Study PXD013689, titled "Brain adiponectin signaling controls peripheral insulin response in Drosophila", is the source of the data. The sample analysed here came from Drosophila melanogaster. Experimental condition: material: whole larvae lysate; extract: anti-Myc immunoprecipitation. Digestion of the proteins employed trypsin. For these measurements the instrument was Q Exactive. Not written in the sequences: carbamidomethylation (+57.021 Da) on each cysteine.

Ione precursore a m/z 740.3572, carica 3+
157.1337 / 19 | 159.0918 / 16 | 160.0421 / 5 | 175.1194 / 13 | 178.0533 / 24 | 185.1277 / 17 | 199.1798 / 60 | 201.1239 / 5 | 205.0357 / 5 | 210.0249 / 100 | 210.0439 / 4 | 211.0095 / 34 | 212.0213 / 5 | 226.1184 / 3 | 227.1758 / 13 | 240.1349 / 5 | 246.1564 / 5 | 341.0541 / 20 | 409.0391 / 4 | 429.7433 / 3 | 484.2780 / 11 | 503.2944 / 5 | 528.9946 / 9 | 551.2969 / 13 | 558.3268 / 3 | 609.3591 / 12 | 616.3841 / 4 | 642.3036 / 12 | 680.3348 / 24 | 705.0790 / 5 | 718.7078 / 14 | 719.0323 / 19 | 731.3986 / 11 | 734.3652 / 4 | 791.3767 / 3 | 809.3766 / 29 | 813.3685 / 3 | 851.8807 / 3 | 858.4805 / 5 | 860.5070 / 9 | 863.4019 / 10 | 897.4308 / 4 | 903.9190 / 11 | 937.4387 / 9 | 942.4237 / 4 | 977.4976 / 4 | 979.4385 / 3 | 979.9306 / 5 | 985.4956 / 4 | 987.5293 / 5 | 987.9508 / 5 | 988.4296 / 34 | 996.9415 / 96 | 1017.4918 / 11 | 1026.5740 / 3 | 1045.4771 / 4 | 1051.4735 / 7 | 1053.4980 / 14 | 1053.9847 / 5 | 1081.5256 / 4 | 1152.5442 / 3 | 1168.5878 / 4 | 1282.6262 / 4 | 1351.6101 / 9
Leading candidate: LIWSRPDGNENQEEYNVR (99%)
PTMs: none; Elemental formula: C95H143N29O33; Mass error: +4.3 ppm; Explained intensity: 45%; Cleavages seen: 10 of 17; Protein: Terribly reduced optic lobes, isoform BD (trol, A0ACD4DAU3); Position in protein: 2511-2528; Observed mass: 2218.050 Da; Residues whose order the peaks leave open: S4-D7, G8-E10, Y15-V17
Ion assignments: [(159.09, "imm(W)"), (175.12, "y1"), (199.18, "a2"), (227.18, "b2"), (551.30, "y4"), (680.33, "y5"), (734.37, "prec-H2O(3+)"), (791.38, "y6-H2O"), (809.38, "y6"), (851.88, "y14-NH3(2+)"), (903.92, "y15(2+)"), (937.44, "y7"), (987.95, "y16-H2O(2+)"), (988.43, "y16-NH3(2+)"), (996.94, "y16(2+)"), (1051.47, "y8"), (1053.50, "y17(2+)"), (1168.59, "b10"), (1282.63, "b11"), (1351.61, "y11")]